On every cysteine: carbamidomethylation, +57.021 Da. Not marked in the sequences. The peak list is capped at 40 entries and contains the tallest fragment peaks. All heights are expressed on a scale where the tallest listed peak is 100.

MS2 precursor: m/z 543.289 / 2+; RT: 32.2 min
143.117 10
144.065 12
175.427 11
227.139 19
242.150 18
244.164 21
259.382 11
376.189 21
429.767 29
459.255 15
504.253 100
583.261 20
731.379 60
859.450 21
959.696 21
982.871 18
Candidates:
1. (+42.01)-ALQNIGASNR	highly likely, 90%
Formula: C44H76N16O16 | Theoretical neutral mass: 1084.5625 Da | Intensity explained: 48% | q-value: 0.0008 | Residues whose order the peaks leave open: A1-L2, N4-I5, G6-R10
Peak labels:
227.14 → b2
242.15 → internal-LQ
504.25 → y5
731.38 → y7

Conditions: The sample was prepared from Arabidopsis thaliana. Protease: trypsin.